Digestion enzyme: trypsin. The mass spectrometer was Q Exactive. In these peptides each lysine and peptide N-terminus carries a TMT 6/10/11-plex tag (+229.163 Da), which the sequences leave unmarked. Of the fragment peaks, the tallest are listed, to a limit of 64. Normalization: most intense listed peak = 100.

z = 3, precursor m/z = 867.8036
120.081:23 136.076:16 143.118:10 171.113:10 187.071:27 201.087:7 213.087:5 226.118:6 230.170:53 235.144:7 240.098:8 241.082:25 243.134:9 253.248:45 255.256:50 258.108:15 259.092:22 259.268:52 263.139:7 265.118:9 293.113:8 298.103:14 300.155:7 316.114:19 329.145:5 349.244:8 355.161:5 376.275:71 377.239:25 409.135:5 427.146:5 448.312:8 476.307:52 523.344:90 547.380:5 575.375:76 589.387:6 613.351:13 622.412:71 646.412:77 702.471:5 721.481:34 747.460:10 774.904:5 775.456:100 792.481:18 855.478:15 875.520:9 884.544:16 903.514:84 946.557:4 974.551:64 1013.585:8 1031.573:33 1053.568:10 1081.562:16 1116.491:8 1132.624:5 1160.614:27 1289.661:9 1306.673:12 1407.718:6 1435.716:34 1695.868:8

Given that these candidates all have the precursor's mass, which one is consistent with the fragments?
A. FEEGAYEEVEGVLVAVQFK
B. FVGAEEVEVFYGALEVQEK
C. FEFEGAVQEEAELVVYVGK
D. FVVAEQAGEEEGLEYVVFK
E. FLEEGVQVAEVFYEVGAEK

The peptide is FVVAEQAGEEEGLEYVVFK (D). Matched ions (b and y): 3 for A, 3 for B, 2 for C, 16 for D and 2 for E.

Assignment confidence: 0.99
Marked peaks: 120.081 is imm(F); 136.076 is imm(Y); 143.118 is int. VA-CO; 171.113 is int. VA; 187.071 is int. GE; 201.087 is int. AE; 230.170 is tag ion; 235.144 is int. YV-CO; 240.098 is int. EQ-H2O; 241.082 is int. EE-H2O; 243.134 is int. LE; 258.108 is int. EQ; 259.092 is int. EE; 263.139 is int. YV; 265.118 is int. EY-CO; 293.113 is int. EY; 298.103 is int. GEE-H2O; 300.155 is int. VAE; 316.114 is int. GEE; 329.145 is int. AEQ; 349.244 is a1; 376.275 is y1; 377.239 is b1; 448.312 is a2; 476.307 is b2; 523.344 is y2; 547.380 is a3; 575.375 is b3; 622.412 is y3; 646.412 is b4; 721.481 is y4; 747.460 is a5; 775.456 is b5; 875.520 is a6; 884.544 is y5; 903.514 is b6; 946.557 is a7; 974.551 is b7; 1013.585 is y6; 1031.573 is b8; 1132.624 is a9; 1160.614 is b9; 1289.661 is b10